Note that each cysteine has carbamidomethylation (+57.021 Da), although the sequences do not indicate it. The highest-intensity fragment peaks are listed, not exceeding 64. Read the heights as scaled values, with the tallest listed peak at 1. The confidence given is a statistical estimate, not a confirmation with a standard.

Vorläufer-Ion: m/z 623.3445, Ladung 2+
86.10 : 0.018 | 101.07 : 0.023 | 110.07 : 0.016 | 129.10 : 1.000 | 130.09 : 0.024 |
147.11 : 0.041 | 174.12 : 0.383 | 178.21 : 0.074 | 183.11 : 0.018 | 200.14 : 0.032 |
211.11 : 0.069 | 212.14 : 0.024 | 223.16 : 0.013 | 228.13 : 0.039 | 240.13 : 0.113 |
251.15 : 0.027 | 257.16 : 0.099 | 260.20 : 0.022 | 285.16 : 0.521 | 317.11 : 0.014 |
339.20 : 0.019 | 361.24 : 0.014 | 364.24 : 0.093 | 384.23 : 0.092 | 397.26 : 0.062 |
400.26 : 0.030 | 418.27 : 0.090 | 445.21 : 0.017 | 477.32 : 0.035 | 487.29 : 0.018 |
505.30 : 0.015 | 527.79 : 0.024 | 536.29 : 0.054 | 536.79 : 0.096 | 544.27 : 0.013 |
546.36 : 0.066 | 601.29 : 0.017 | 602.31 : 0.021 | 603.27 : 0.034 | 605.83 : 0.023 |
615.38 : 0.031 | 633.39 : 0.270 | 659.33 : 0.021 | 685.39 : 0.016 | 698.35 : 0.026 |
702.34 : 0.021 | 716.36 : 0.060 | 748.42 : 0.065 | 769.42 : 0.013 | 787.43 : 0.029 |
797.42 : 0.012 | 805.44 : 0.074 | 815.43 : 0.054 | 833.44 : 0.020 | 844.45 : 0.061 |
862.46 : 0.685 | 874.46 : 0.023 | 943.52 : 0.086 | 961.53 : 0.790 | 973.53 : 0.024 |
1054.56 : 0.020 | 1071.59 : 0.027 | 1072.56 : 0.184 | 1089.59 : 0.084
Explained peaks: none
Best match: no confident match

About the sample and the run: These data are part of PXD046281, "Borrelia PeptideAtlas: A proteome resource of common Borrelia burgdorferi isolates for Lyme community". This sample is of Borreliella burgdorferi origin. Conditions of this sample: run type: fraction series; strain: B31-5A4; extract: total proteome, high pH reversed-phase fractionation; fraction: fraction 11.